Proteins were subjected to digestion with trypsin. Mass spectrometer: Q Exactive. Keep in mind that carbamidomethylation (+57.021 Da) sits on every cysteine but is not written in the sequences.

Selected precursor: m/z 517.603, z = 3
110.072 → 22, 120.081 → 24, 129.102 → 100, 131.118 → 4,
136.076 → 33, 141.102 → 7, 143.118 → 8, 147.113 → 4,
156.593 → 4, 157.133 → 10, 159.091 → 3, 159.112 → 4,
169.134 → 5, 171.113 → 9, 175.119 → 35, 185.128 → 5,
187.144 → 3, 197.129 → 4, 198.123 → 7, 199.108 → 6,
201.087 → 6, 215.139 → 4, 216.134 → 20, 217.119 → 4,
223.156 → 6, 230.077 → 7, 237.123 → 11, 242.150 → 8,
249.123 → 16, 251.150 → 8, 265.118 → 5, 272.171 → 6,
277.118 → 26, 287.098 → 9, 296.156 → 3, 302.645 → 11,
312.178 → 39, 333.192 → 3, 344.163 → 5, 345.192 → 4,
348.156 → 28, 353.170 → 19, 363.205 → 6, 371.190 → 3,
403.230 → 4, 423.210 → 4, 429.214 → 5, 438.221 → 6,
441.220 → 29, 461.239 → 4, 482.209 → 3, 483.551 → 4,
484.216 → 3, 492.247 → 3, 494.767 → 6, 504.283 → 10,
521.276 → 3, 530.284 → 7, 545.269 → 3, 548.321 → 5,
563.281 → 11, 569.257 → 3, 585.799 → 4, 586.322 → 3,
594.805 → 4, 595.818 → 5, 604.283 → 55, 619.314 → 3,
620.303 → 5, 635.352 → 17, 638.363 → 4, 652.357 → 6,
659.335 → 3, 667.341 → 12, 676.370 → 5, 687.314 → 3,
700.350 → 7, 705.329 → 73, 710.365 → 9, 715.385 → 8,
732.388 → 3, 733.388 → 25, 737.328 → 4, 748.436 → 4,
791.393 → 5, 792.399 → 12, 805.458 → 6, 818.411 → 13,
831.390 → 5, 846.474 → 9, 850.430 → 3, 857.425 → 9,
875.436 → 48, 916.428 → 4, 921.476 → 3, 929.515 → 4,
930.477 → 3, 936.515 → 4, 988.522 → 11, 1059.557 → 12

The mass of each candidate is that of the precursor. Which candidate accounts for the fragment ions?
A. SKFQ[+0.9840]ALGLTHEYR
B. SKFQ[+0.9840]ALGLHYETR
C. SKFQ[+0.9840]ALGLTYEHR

SKFQ[+0.9840]ALGLTYEHR, choice C. b and y ions matched in the spectrum: 21 for A, 19 for B and 24 for C.

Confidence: secure, 99%
Identified fragments: 110.072 = imm. H; 120.081 = imm. F; 136.076 = imm. Y; 143.118 = int(LG-CO); 156.593 = y2^2; 157.133 = int(AL-CO); 171.113 = int(LG); 175.119 = y1; 185.128 = int(AL); 187.144 = int(LT-CO); 197.129 = int(LT-H2O); 198.123 = b2-H2O; 199.108 = b2-NH3; 201.087 = int(Q[+0.9840]A); 215.139 = int(LT); 216.134 = b2; 237.123 = int(TY-CO); 242.150 = int(ALG); 249.123 = int(FQ[+0.9840]-CO); 265.118 = int(TY); 277.118 = int(FQ[+0.9840]); 302.645 = y4^2; 312.178 = y2; 344.163 = y5-H2O^2; 345.192 = b3-H2O; 348.156 = int(FQ[+0.9840]A); 353.170 = y5^2; 363.205 = b3; 371.190 = int(Q[+0.9840]ALG); 423.210 = y3-H2O; 429.214 = y7-H2O^2; 438.221 = y7^2; 441.220 = y3; 461.239 = int(FQ[+0.9840]AL); 492.247 = b4; 494.767 = y8^2; 521.276 = y9-H2O^2; 530.284 = y9^2; 545.269 = b5-H2O; 563.281 = b5; 585.799 = y10-H2O^2; 594.805 = y10^2; 604.283 = y4; 659.335 = b6-NH3; 676.370 = b6; 687.314 = y5-H2O; 705.329 = y5; 715.385 = b7-H2O; 732.388 = y12^2; 733.388 = b7; 818.411 = y6; 846.474 = b8; 857.425 = y7-H2O; 875.436 = y7; 929.515 = b9-H2O; 988.522 = y8; 1059.557 = y9